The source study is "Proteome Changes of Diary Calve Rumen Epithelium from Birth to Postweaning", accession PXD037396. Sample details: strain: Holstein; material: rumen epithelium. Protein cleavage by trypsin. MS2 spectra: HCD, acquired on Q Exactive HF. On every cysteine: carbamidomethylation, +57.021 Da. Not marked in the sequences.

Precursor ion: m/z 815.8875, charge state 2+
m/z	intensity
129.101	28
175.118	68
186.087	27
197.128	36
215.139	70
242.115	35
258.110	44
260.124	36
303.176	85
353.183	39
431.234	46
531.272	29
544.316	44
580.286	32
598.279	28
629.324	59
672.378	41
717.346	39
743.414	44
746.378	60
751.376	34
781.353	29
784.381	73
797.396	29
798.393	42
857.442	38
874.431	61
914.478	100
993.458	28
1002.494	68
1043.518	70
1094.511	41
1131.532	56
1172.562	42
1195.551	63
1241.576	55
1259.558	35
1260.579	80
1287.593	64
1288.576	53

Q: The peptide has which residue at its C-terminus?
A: The residue is arginine (R).

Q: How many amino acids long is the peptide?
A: Peptide length = 14 residues.

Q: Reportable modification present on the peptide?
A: The answer is no.

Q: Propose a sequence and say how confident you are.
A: ELQEEQQSQEVAGR
Confidence: 99%

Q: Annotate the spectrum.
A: y1 = 175.118; a2 = 215.139; y3 = 303.176; b3-18 = 353.183; y7 = 746.378; y8 = 874.431; y9 = 1002.494; y10 = 1131.532; y11 = 1260.579

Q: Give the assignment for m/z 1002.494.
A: The peak at m/z 1002.494 is the ion y9, which here means the last 9 residues (QQSQEVAGR), charge 1+.

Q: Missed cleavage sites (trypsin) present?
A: No.